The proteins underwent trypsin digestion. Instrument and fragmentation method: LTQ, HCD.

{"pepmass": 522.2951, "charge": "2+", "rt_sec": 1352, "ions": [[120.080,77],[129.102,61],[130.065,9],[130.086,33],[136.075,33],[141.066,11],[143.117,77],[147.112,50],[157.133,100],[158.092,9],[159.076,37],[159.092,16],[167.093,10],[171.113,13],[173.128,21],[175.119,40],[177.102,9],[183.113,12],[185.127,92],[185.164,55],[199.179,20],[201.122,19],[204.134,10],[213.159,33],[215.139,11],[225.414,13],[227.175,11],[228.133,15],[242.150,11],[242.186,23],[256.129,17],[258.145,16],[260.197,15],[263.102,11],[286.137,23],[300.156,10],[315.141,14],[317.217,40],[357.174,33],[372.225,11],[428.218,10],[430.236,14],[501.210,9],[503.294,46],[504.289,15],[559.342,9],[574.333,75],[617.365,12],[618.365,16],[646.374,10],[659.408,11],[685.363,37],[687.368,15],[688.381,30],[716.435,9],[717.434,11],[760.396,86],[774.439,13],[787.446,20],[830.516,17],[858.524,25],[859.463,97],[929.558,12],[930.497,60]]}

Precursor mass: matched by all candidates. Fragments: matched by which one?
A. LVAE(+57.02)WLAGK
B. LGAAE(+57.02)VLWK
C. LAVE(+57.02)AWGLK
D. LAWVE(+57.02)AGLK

(C)
How many b and y ions does each candidate match? 6 for A, 4 for B, 10 for C and 7 for D.

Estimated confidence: 90%
Matched peaks:
  129.102 y1-H2O
  130.086 y1-NH3
  143.117 int AV-CO
  147.112 y1
  157.133 a2
  159.092 imm W
  171.113 int AV
  185.127 b2
  242.186 y2-H2O
  258.145 int VE(+57.02)-CO
  260.197 y2
  286.137 int VE(+57.02)
  315.141 int AWG
  317.217 y3
  357.174 int AVE(+57.02)
  430.236 y7++
  501.210 int E(+57.02)AWG
  503.294 y4
  574.333 y5
  760.396 y6
  859.463 y7
  930.497 y8